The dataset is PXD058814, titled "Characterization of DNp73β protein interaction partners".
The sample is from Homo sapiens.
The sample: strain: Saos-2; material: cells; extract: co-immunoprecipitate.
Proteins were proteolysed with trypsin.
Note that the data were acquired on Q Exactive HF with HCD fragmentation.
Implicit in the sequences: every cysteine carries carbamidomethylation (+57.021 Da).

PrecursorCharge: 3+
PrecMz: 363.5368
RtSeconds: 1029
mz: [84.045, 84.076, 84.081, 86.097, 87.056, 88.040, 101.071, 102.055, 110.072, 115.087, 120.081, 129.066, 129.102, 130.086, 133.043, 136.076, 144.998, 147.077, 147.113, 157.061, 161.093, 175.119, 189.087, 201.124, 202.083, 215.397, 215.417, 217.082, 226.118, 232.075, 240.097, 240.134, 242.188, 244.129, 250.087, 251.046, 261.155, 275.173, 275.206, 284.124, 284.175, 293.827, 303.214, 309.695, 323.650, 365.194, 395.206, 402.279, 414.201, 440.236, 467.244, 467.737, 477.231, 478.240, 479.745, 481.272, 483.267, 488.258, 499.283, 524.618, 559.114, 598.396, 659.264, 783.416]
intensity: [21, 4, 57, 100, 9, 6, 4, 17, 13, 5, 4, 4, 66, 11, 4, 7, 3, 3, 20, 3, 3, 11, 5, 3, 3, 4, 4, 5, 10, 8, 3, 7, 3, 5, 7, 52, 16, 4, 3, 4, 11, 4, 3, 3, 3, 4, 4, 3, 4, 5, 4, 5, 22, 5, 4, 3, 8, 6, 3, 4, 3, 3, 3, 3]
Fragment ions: 84.05 = E-H2O immonium; 84.08 = K-NH3 immonium; 86.10 = L/I immonium; 87.06 = N immonium; 101.07 = Q immonium; 102.06 = E immonium; 129.10 = y1-H2O; 130.09 = y1-NH3; 147.11 = y1; 242.19 = b2; 244.13 = y2-NH3; 261.16 = y2; 477.23 = y4; 479.75 = y8-NH3(2+); 481.27 = b4-H2O; 488.26 = y8(2+); 499.28 = b4
Putative IDs:
- IKEQISENK, almost certain, 99%
Molecular formula: C46H81N13O17; Calculated mass: 1087.5873 Da; Precursor mass error: +1.1 ppm; Cleavages seen: 6 of 8; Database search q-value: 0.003; Protein's organism: Homo sapiens; Observed mass: 1087.589 Da; Order taken from the database: E3-Q4, S6-E7